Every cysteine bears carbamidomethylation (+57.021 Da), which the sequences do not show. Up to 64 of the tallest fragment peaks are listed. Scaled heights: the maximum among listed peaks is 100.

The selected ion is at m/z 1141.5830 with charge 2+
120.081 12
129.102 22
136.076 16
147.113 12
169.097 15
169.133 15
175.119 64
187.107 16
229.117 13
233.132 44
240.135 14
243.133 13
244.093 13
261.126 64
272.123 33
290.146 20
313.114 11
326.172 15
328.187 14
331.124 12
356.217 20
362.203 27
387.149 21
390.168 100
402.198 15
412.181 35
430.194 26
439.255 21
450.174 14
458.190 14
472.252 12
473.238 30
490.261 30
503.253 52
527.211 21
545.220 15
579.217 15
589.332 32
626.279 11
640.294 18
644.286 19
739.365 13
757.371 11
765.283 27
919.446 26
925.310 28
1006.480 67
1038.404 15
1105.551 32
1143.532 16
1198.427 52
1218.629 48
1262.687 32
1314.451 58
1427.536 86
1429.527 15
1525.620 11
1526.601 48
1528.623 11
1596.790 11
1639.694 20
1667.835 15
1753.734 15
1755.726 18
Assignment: M(ox)IELLADYVLVSSNEVQNTK, secure
Mods: oxidation on M1
Molecular formula: C99H164N24O35S
Precursor error: +0.1 ppm
Intensity explained: 43%
Backbone bonds with an ion: 11 of 19
Order not fixed by the main ion series: M1-I2, L5-V9, S13-E15, N18-T19
Explained peaks: 129.102 -> y1-H2O | 136.076 -> immonium Y | 147.113 -> y1 | 233.132 -> a2 | 261.126 -> b2 | 313.114 -> int(SNE-H2O) | 326.172 -> b3-CH4SO | 331.124 -> int(SNE) | 356.217 -> int(IEL) | 362.203 -> y3 | 390.168 -> b3 | 430.194 -> int(SNEV) | 439.255 -> b4-CH4SO | 472.252 -> y4-H2O | 473.238 -> y4-NH3 | 490.261 -> y4 | 503.253 -> b4 | 589.332 -> y5 | 919.446 -> y8 | 1006.480 -> y9 | 1105.551 -> y10 | 1218.629 -> y11

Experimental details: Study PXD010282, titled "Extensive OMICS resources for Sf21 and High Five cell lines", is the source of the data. Organisms in this study: Spodoptera frugiperda and Trichoplusia ni. Sample conditions: strain: Sf21; material: cells; extract: tryptic peptides, high pH reversed-phase prefractionated; method: MaxQuant Andromeda peak list, HCD FTMS. Proteins were cut into peptides with trypsin. Where isotope peaks gave a fragment's charge, it was converted to its singly charged m/z.